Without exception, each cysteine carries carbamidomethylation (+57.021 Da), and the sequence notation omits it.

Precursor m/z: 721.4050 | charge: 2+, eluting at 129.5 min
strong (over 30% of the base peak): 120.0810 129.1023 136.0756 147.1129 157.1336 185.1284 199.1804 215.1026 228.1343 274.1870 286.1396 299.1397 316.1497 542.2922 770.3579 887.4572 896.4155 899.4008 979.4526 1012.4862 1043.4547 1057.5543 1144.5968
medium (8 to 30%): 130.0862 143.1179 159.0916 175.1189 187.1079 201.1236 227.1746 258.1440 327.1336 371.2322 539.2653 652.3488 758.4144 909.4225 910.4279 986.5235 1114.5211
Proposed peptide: ALISGIEAQLGDVR [very high]
Precursor mass error: +1.3 ppm
Intensity explained: 34%
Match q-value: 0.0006
Peptide ends: one end was not made by the enzyme
Annotated peaks: 286.1396 is int LGD | 1144.5968 is y11 | 274.1870 is y2 | 185.1284 is b2 | 157.1336 is a2 | 887.4572 is y8 | 542.2922 is y5-NH3 | 1057.5543 is y10 | 175.1189 is y1 | 758.4144 is y7 | 258.1440 is int ISG

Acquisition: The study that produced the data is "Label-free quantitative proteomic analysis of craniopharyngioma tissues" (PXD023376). In terms of species, the sample is from Homo sapiens. Sample conditions: material: tumor tissue; clinical group: adamantinomatous craniopharyngioma. Peptides were produced with trypsin as the protease. The measurements used Q Exactive Plus as the mass spectrometer and HCD for fragmentation.